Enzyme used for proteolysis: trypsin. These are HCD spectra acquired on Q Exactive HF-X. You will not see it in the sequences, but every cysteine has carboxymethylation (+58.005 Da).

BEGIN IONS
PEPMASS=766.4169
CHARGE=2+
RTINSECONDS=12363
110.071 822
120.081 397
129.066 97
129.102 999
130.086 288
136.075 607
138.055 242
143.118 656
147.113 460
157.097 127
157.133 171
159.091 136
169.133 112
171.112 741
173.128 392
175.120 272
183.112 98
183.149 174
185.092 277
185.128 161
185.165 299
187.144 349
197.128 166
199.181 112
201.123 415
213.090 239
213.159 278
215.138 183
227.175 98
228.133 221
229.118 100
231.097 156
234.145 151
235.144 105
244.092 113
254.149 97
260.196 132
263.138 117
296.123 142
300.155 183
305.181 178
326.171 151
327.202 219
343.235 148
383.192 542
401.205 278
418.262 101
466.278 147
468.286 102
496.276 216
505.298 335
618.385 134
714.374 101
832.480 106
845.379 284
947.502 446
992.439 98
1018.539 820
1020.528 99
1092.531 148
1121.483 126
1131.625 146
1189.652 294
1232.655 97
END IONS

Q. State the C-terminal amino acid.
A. Lysine, i.e. K.

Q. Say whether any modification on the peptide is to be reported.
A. Yes, it bears deamidation on N7.

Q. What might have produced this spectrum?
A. GLETIAN(+0.98)DVISLASK (99%)

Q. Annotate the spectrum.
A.
- y1-18, 129.102
- y1-17, 130.086
- a2, 143.118
- y1, 147.113
- b2, 171.112
- y2, 234.145
- b3, 300.155
- y3, 305.181
- b4-18, 383.192
- b4, 401.205
- y4, 418.262
- b5-18, 496.276
- y5, 505.298
- y6, 618.385
- y8, 832.480
- y9, 947.502
- y10, 1018.539
- y11, 1131.625

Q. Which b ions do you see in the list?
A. b2, b3 and b4.